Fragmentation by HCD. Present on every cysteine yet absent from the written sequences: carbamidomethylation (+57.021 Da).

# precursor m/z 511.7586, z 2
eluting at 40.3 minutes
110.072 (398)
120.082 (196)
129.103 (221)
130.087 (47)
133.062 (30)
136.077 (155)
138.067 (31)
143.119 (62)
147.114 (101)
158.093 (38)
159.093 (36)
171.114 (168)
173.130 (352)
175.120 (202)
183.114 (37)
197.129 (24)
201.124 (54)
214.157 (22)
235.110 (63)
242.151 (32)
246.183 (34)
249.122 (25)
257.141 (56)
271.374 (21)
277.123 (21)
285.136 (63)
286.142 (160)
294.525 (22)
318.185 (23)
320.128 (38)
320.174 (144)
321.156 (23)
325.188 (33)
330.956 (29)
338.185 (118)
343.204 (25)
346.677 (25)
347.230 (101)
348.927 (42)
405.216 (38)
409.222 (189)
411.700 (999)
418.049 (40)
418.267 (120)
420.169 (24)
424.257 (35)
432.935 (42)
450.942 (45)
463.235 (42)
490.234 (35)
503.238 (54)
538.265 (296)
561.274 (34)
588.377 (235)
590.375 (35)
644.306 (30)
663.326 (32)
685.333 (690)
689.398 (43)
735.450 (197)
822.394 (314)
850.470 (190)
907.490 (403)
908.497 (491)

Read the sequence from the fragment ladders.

The neutral mass is 1021.503 Da for the 2+ precursor at m/z 511.7586.

y series (read from the C-terminus; start 19.018, water plus a proton):
y1 175.120: +156.102 = R
y3 409.222: +234.102 = a gap consistent with A + Y, or F + S, or H + P
y4 538.265: +129.043 = E
y6 822.394: +284.129 = a gap consistent with F + H
The gap from the last y ion to the whole peptide (MH+) is 200.12, which corresponds to a gap consistent with L/I + S, or T + V

Reading the b ions from the N-terminus, with a proton (1.007) as the start:
b2 201.124: +200.117 = a gap consistent with L/I + S, or T + V
b3 338.185: +137.061 = H
b? 685.333: +347.148 = residues not identified by this step
What remains between the final b ion and the whole peptide (MH+, less water)? 319.17 = a gap consistent with R + Y

From b 338.185, y 538.265 and the neutral mass: 147.07 = F
From b 685.333, y 409.222 and the neutral mass: 71.04 = A
From b 685.333, y 175.120 and the neutral mass: 163.06 = Y

Partial sequence: {200.117}HFEAYR.

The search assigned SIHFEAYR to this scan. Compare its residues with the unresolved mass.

SI weighs 200.116, for the gap of 200.117.
Its calculated mass is 1021.498 Da, and the precursor gives 1021.503.

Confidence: 99%
Annotation: 110.072 H immonium, 120.082 F immonium, 136.077 Y immonium, 158.093 y1-NH3+, 173.130 a2+, 175.120 y1+, 183.114 b2-H2O+, 201.124 b2+, 235.110 int AY, 257.141 int HF-CO, 285.136 int HF, 320.174 b3-H2O+, 321.156 y2-NH3+, 338.185 b3+, 409.222 y3+, 411.700 y6++, 538.265 y4+, 685.333 b6+, 822.394 y6+